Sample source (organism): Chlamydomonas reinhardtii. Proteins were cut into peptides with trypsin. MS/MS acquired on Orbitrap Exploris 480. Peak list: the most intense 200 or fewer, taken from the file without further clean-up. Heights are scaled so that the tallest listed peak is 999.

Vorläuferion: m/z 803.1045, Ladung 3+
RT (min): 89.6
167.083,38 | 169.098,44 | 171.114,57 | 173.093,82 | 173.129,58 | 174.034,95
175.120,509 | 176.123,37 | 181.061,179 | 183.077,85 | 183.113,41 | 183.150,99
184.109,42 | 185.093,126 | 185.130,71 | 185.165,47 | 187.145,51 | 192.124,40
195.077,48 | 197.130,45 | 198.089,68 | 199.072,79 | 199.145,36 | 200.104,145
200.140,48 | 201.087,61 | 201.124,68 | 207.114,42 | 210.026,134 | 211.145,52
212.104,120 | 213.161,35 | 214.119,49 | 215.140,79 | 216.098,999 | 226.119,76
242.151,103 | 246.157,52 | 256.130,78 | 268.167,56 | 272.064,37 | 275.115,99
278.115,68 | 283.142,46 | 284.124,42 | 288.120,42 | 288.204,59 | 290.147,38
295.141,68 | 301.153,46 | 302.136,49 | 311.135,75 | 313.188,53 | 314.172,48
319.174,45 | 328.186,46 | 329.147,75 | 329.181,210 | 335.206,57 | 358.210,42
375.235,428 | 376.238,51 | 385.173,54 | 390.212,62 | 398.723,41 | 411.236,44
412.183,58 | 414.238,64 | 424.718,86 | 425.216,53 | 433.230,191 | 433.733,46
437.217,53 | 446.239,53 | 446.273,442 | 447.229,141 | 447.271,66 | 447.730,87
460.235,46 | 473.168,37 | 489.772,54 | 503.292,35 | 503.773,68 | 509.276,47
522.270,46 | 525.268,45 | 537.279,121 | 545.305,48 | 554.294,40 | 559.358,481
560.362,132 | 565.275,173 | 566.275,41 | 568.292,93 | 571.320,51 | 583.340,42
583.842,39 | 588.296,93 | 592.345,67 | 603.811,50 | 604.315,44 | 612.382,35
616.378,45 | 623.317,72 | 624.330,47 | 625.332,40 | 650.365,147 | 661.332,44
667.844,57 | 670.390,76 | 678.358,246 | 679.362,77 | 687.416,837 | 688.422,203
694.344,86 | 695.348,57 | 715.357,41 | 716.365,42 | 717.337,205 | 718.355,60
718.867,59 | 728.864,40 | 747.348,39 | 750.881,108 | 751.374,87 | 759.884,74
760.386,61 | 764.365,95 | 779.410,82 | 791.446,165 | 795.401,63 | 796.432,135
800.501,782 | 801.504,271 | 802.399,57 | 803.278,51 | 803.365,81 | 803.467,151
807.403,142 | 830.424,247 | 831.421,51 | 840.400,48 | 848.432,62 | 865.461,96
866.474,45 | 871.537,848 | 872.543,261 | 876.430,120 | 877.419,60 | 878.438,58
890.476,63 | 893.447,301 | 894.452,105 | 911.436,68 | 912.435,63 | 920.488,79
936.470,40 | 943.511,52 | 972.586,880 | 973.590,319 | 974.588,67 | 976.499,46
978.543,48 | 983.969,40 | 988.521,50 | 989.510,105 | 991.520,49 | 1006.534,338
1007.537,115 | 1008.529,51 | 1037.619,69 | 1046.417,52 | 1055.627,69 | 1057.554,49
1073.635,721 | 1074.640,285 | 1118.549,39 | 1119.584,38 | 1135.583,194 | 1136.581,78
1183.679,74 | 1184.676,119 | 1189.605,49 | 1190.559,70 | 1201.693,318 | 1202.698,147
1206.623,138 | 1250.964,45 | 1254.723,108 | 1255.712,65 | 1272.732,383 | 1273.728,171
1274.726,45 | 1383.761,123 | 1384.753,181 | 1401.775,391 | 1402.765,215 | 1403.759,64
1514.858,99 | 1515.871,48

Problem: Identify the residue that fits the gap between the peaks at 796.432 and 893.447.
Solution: Difference 97.015, in line with aspartate (D) with dehydration (residue mass 97.016).

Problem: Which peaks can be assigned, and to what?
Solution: y_1 175.120, y_2 288.204, y_3 375.235, y_4 446.273, y_5 559.358, y_6 687.416, y_7 800.501, y_8 871.537, y_9 972.586, y_10 1073.635, y_11 1201.693, y_12 1272.732, y_13 1401.775, y_14 1514.858, b_2 216.098, b_3 329.181, b_5 571.320, b_7 796.432, b_7²⁺ 398.723, b_8 893.447, b_8²⁺ 447.229, b_9 1006.534, b_9²⁺ 503.773, b_10 1135.583, b_10²⁺ 568.292, b_11 1206.623, b_11²⁺ 603.811, b_12²⁺ 667.844, y_3-NH3 358.210, y_6-NH3 670.390, y_6-H2O²⁺ 335.206, y_10-H2O 1055.627, y_11-H2O 1183.679, y_11-NH3 1184.676, y_11-H2O²⁺ 592.345, y_12-H2O 1254.723, y_13-H2O 1383.761, y_13-NH3 1384.753, b_2-H2O 198.089, b_2-NH3 199.072, b_5-NH3 554.294, b_6-H2O 650.365, b_7-NH3 779.410, b_8-NH3 876.430, b_9-H2O 988.521, b_9-NH3 989.510, b_10-NH3 1118.549, b_14-H2O²⁺ 759.884, b_15-H2O²⁺ 795.401, a_8 865.461, a_9 978.543, int(TA) 173.093, int(SL-CO) 173.129, int(EA-H2O) 183.077, int(SL-H2O) 183.113, int(NP-CO) 184.109, int(AL) 185.130, int(AQ) 200.104, int(EA) 201.087, int(SL) 201.124, int(NP) 212.104, int(PQ) 226.119, int(QL) 242.151, int(AQT-H2O) 283.142, int(AQT) 301.153, int(EAQ-H2O) 311.135, int(ALQ) 313.188, int(IEA) 314.172, int(EAQ) 329.147, int(TALQ) 414.238, y_1+i 176.123, y_3+i 376.238, b_8²⁺+i 447.730, y_5+i 560.362, b_11²⁺+i 604.315, y_6+i 688.422, b_14-H2O²⁺+i 760.386, y_7+i 801.504, y_8+i 872.543, b_8+i 894.452, y_9+i 973.590, y_9+2i 974.588, b_9+i 1007.537, y_10+i 1074.640, b_10+i 1136.581, y_11+i 1202.698, y_12+i 1273.728, y_12+2i 1274.726, y_14+i 1515.871

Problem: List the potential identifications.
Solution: SQLKNPQD[Dehydrated]IEAQTTALQIASLR, 0.90

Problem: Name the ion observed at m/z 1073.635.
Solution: m/z 1073.635 is identified as y_10, representing the last 10 residues (TTALQIASLR), charge 1+.

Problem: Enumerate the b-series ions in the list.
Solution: b2, b3, b5, b7, b8, b9, b10, b11 and b12.

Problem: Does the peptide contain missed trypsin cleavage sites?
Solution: The count is 1, after K4.

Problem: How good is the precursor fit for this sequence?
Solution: The error is +2.1 ppm, given a calculated m/z of 803.1028.